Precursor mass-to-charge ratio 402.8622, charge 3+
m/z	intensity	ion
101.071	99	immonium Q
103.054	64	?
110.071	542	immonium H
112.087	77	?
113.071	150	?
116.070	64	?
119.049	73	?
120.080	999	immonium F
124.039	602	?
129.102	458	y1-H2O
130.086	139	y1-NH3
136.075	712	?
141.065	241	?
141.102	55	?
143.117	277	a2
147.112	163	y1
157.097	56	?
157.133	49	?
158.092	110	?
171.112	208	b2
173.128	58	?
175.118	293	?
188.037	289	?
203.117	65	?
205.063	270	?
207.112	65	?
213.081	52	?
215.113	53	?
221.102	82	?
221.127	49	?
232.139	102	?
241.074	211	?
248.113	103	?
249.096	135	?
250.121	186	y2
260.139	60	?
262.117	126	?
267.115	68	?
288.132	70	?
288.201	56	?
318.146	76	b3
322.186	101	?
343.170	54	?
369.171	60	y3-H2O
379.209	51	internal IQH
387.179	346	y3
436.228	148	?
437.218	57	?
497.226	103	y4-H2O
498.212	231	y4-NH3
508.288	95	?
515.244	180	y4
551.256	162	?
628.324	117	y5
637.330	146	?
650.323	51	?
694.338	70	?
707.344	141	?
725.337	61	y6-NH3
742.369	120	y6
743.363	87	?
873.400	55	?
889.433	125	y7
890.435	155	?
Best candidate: LGM[+15.9949]FNIQHCK
Probability correct: 0.99
Modified residues: oxidation on M3
Monoisotopic mass: 1205.5685 Da
Share of listed intensity explained: 44%
Cleavages seen: 8 of 9
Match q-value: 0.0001
From protein: Alpha-1-antitrypsin (SERPINA1, P01009)
Protein positions: 248-257
Neutral mass: 1205.565 Da

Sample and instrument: The study covers Mycobacterium tuberculosis and Homo sapiens. Sample details: extract: FASP tryptic digest. Enzymatic digestion was performed using trypsin. Fragmentation: HCD; instrument: Q Exactive.